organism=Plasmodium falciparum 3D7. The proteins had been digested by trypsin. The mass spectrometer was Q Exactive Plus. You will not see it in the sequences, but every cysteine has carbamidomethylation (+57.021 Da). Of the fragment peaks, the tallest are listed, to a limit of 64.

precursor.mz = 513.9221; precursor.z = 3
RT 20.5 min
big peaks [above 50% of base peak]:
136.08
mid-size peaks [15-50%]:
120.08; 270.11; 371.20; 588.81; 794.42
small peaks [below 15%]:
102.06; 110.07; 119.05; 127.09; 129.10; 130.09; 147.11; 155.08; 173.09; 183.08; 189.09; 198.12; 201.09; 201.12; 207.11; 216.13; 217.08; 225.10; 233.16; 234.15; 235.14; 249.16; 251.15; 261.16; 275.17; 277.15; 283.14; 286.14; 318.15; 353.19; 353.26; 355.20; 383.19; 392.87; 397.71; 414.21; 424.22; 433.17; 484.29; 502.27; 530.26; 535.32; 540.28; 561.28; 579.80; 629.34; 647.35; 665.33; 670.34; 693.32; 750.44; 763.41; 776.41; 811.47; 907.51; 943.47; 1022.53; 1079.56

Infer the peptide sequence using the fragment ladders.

The precursor m/z of 513.9221 at charge 3+ translates to a neutral mass of 1538.744 Da.

From a start of water plus a proton (19.018), the y ions read from the C-terminal end:
y1 147.11: +128.09 = K
y2 234.15: +87.04 = S
y3 371.20: +137.05 = H
y4 484.29: +113.09 = L/I
y5 647.35: +163.06 = Y
y6 794.42: +147.07 = F
y7 907.51: +113.09 = L/I
y8 1022.53: +115.02 = D
y9 1079.56: +57.03 = G
From the final y ion to the whole peptide (MH+): 460.19 = a gap, not read here

Partial sequence: <460.19>GDLFYLHSK. Read L as L or I.

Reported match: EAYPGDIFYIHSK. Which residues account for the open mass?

460.19: EAYP, 460.196 by calculation
The peptide's calculated mass is 1538.741 Da.

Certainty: 99%
Annotation: a1 = 102.06, immonium H = 110.07, immonium F = 120.08, int(PG-CO) = 127.09, y1-H2O = 129.10, y1-NH3 = 130.09, immonium Y = 136.08, y1 = 147.11, int(PG) = 155.08, a2 = 173.09, b2-H2O = 183.08, b2 = 201.09, y2-H2O = 216.13, int(HS) = 225.10, int(IF-CO) = 233.16, y2 = 234.15, int(YI-CO) = 249.16, int(IH) = 251.15, int(IF) = 261.16, int(PGD) = 270.11, int(YI) = 277.15, int(GDI) = 286.14, int(YPG) = 318.15, y3-H2O = 353.19, y3 = 371.20, int(PGDI) = 383.19, y10^3 = 392.87, y6^2 = 397.71, int(YIH) = 414.21, int(IFY) = 424.22, y4 = 484.29, int(PGDIF) = 530.26, y9^2 = 540.28, int(FYIH) = 561.28, y10-H2O^2 = 579.80, y10^2 = 588.81, y5-H2O = 629.34, y5 = 647.35, y11^2 = 670.34, int(PGDIFY) = 693.32, y6-H2O = 776.41, y6 = 794.42, y7 = 907.51, y8 = 1022.53, y9 = 1079.56